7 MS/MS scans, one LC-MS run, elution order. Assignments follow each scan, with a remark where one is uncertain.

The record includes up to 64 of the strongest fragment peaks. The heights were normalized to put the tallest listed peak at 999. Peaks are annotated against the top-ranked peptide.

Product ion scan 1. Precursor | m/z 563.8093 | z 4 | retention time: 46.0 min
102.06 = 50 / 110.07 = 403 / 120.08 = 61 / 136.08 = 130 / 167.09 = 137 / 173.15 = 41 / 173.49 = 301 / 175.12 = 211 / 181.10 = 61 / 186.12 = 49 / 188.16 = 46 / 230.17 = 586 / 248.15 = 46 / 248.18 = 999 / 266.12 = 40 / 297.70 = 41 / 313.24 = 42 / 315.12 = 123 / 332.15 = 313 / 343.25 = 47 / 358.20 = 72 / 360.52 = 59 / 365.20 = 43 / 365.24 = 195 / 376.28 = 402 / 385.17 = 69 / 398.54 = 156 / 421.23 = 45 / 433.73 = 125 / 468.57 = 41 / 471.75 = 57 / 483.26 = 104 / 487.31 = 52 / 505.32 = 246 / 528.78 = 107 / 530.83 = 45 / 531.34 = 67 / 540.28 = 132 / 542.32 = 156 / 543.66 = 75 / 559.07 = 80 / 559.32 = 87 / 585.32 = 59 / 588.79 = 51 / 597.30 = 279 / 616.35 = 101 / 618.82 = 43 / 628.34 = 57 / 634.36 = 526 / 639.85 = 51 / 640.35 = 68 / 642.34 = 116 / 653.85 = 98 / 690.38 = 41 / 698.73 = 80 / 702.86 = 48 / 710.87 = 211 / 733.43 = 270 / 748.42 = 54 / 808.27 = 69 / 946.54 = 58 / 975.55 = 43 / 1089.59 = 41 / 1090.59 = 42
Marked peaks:
230.17: tag ion
634.36: y3
110.07: immonium H
376.28: y1
597.30: b8^2
733.43: y4
505.32: y2
710.87: b10^2
398.54: b8^3
540.28: b7^2
136.08: immonium Y
433.73: b5^2
483.26: b6^2
616.35: y3-H2O
653.85: b9^2
360.52: b7^3
946.54: y6
487.31: y2-H2O
588.79: b8-NH3^2
102.06: immonium E
Likeliest peptide: [TMT6plex]-HH[Carbamidomethyl]AAYVNNLNVVEEK[TMT6plex]
ID confidence: long shot
Next best: [TMT6plex]-H[Carbamidomethyl]HAAYVNNLNVVEEK[TMT6plex] (long shot)
The peaks do not settle the modification site.

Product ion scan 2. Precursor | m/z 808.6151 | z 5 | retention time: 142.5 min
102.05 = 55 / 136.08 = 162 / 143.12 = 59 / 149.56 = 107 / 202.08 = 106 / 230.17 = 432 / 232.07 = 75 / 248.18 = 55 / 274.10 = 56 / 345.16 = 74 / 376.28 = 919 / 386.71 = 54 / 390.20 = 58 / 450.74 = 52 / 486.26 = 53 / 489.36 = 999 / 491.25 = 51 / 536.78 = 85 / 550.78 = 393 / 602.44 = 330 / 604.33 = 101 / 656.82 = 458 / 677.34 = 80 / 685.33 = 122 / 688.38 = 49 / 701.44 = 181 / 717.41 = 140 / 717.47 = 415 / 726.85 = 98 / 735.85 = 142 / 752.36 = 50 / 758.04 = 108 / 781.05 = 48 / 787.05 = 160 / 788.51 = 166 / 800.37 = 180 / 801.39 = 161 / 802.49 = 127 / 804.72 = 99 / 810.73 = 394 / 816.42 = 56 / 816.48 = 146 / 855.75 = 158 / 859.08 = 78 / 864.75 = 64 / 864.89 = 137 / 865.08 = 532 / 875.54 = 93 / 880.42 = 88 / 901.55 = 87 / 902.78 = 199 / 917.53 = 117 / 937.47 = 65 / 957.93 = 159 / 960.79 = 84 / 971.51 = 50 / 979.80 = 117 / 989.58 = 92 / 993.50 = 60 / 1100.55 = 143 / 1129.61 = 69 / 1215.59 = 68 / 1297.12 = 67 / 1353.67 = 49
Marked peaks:
489.36: y2
376.28: y1
656.82: b9^2
230.17: tag ion
717.47: y4
550.78: b7^2
602.44: y3
800.37: b12^2
788.51: y5
136.08: immonium Y
1100.55: b7
735.85: b11^2
685.33: b10^2
979.80: b22^3
202.08: internal-NS
726.85: b11-H2O^2
875.54: y6
989.58: y7
960.79: b21^3
274.10: internal-DGT
102.05: immonium E
386.71: b4^2
486.26: b6^2
450.74: b5^2
971.51: b6
Likeliest peptide: [TMT6plex]-QREEQAEPDGTEDADK[TMT6plex]SAYLM[Carbamidomethyl]GLNSADLLK[TMT6plex]
ID confidence: toss-up
Next best: [TMT6plex]-QREEQAEPDGTED[Carbamidomethyl]ADK[TMT6plex]SAYLMGLNSADLLK[TMT6plex] (long shot); [TMT6plex]-QREEQAEPDGTEDAD[Carbamidomethyl]K[TMT6plex]SAYLMGLNSADLLK[TMT6plex] (long shot); [TMT6plex]-QREEQAEPDGTE[Carbamidomethyl]DADK[TMT6plex]SAYLMGLNSADLLK[TMT6plex] (long shot)
The peaks do not settle the modification site.

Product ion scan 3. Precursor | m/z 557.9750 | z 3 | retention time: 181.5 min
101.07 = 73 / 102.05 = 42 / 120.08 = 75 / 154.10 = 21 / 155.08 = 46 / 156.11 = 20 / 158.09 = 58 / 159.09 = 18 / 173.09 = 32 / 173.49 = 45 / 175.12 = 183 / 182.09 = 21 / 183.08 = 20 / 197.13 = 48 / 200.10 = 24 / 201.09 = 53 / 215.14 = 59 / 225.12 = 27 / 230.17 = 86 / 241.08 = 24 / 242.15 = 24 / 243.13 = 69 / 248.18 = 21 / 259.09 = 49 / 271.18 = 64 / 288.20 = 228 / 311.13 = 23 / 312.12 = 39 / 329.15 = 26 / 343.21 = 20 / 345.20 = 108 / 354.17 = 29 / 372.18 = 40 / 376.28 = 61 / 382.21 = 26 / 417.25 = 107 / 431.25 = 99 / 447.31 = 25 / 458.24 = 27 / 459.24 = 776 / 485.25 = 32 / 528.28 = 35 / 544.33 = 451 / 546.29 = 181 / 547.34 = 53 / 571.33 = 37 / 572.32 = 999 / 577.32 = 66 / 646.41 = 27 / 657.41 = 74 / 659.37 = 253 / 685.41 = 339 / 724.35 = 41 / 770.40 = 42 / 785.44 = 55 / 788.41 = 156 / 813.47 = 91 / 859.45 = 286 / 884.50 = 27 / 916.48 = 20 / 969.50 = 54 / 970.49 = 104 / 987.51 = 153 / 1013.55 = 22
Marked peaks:
572.32: b3
459.24: b2
544.33: a3
685.41: b4
859.45: y7
659.37: y5
288.20: y2
175.12: y1
546.29: y4
788.41: y6
987.51: y8
345.20: b1
417.25: y3
970.49: y8-NH3
431.25: a2
813.47: b5
230.17: tag ion
657.41: a4
101.07: immonium Q
243.13: internal-EL
271.18: y2-NH3
215.14: internal-EL-CO
158.09: y1-NH3
969.50: y8-H2O
201.09: internal-AE
259.09: internal-EE
102.05: immonium E
770.40: y6-H2O
372.18: internal-ELE
528.28: y4-H2O
173.09: internal-AE-CO
485.25: y8-H2O^2
354.17: internal-ELE-H2O
225.12: internal-EL-H2O
884.50: b6
329.15: internal-QAE
242.15: internal-LQ
241.08: internal-EE-H2O
200.10: internal-QA
311.13: internal-QAE-H2O
1013.55: b7
183.08: internal-AE-H2O
Likeliest peptide: [TMT6plex]-N[Deamidated]NLLQAELEELR
ID confidence: very likely
Next best: [TMT6plex]-NN[Deamidated]LLQAELEELR (long shot)
The peaks do not settle the modification site.
Chemical formula: C69[13C]4H123N18[15N]O25
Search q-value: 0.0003

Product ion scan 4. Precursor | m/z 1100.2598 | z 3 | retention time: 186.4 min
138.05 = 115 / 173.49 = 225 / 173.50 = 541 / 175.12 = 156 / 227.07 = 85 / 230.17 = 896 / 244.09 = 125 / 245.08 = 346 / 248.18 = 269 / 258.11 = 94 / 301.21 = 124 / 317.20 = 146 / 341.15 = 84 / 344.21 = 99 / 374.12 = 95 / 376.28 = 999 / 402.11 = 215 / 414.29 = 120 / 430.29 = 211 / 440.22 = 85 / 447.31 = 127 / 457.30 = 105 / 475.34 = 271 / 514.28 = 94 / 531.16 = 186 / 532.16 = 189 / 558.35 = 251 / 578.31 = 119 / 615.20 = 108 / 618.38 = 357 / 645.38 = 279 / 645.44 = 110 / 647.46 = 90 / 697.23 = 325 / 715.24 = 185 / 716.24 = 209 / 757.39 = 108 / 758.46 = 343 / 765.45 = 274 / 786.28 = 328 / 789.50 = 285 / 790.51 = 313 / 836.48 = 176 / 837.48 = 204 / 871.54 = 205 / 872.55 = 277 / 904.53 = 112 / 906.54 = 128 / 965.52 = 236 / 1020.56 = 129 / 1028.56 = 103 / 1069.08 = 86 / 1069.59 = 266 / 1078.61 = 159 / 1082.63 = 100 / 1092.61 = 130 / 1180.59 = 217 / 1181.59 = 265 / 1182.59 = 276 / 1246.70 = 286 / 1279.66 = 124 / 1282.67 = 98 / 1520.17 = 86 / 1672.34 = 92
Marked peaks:
376.28: y1
230.17: tag ion
618.38: y4
1246.70: y10
765.45: y5
965.52: y7
430.29: y2-NH3
836.48: y6
1078.61: y8
447.31: y2
757.39: b12^2
1028.56: b8
258.11: b2
341.15: b3-H2O
Likeliest peptide: EQTPGK[TMT6plex]GTLEDQIIQANPALEAFGNAK[TMT6plex]
ID confidence: very likely
Next best: none in contention
Chemical formula: C139[13C]8H238N36[15N]2O47
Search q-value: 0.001

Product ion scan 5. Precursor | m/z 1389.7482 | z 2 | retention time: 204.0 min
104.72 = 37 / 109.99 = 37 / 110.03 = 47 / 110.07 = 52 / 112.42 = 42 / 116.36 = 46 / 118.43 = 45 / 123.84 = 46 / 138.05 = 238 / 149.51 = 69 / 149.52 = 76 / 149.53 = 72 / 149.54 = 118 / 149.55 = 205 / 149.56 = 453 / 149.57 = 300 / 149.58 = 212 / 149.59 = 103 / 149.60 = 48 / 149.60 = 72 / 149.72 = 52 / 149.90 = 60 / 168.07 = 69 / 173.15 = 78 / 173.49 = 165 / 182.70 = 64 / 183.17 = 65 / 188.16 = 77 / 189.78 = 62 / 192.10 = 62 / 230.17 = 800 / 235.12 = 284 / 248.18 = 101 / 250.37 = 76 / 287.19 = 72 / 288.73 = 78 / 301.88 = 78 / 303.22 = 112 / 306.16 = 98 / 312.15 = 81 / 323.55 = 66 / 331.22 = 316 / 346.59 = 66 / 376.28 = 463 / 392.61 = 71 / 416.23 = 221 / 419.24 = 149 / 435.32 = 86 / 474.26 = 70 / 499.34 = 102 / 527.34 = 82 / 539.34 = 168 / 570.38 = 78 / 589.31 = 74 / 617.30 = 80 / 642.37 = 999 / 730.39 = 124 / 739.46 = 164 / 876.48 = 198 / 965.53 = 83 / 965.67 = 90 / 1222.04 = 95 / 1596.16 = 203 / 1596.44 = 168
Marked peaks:
642.37: b4
230.17: tag ion
376.28: y1
331.22: b1
876.48: b6
539.34: y2
739.46: y4
419.24: internal-PHAI
303.22: a1
499.34: a3
306.16: internal-PHA
527.34: b3
312.15: internal-PVD
110.07: immonium H
Likeliest peptide: [TMT6plex]-TPVDPHAIVPSNTDFAFSLYK[TMT6plex] via the M+1 peak
ID confidence: very likely
Next best: none in contention
Chemical formula: C124[13C]8H199N27[15N]2O36
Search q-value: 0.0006

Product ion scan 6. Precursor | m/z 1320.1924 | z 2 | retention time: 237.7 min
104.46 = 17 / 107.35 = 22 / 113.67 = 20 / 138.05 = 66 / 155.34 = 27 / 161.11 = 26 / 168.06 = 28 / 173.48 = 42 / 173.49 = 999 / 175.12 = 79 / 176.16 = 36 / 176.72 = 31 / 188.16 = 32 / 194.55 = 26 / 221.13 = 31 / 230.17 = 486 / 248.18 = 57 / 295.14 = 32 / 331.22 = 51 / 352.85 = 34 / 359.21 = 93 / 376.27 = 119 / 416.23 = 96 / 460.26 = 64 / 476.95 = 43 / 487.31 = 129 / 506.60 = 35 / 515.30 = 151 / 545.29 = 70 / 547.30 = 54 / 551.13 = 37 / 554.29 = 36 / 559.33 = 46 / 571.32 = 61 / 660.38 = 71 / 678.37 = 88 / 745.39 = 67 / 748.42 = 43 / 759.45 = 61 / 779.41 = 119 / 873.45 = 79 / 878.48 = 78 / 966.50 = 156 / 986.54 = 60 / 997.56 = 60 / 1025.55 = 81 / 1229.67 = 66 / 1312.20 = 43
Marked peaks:
230.17: tag ion
515.30: b3
487.31: a3
779.41: b5
416.23: b2
359.21: b1
678.37: b4
1025.55: b7
175.12: y1
878.48: b6
571.32: y5
997.56: a7
331.22: a1
554.29: y5-NH3
Likeliest peptide: [TMT6plex]-EGVYTVFAPTNEAFQALPLGER via the M+1 peak
ID confidence: very likely
Next best: none in contention
Chemical formula: C118[13C]4H185N28[15N]O36
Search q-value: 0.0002

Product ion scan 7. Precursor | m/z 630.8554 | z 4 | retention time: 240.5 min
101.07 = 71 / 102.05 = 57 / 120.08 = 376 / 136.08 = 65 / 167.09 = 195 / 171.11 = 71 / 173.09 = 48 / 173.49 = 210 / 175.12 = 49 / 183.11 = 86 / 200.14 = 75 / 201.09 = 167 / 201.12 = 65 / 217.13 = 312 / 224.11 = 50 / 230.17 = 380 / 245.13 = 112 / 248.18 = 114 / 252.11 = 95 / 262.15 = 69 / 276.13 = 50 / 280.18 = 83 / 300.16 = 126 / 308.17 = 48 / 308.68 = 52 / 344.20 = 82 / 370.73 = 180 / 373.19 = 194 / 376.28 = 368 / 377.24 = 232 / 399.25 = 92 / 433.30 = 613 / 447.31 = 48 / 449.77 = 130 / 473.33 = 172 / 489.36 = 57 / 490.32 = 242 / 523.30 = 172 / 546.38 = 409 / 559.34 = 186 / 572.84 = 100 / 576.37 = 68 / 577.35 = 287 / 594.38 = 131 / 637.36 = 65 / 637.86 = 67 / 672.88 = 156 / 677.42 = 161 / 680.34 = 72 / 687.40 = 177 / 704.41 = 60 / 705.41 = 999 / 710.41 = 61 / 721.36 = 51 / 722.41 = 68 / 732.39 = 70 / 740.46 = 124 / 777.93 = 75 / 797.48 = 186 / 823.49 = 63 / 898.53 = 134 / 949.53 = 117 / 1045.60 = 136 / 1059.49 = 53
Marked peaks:
705.41: b4
433.30: y2
546.38: y3
230.17: tag ion
120.08: immonium F
376.28: y1
217.13: internal-PF-CO
577.35: b3
490.32: b2
377.24: b1
373.19: internal-QPF
797.48: y5
559.34: b3-H2O
370.73: y4^2
687.40: b4-H2O
523.30: y7^2
201.09: internal-AE
677.42: a4
672.88: y10^2
1045.60: y7
898.53: y6
449.77: y6^2
300.16: internal-VAE
740.46: y4
949.53: b6
245.13: internal-PF
572.84: y8^2
252.11: internal-GH[Carbamidomethyl]
399.25: y5^2
183.11: internal-LS-H2O
280.18: internal-H[Carbamidomethyl]L-CO
777.93: y12-NH3^2
101.07: immonium Q
171.11: internal-VA
722.41: y11^2
637.86: y9^2 M+1
637.36: y9^2
201.12: internal-LS
102.05: immonium E
224.11: internal-GH[Carbamidomethyl]-CO
276.13: internal-FQ
308.17: internal-H[Carbamidomethyl]L
173.09: internal-AE-CO
Likeliest peptide: [TMT6plex]-FLSQPFQVAEVFTGH[Carbamidomethyl]LGK[TMT6plex]
ID confidence: very likely
Next best: none in contention
Chemical formula: C113[13C]8H184N26[15N]2O30
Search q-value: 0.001

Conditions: Sample: Sus scrofa domesticus. Sample conditions: strain: Large White; material: myocardial tissue. Proteolysis: trypsin. The instrument was Orbitrap Fusion, and the fragmentation method was HCD.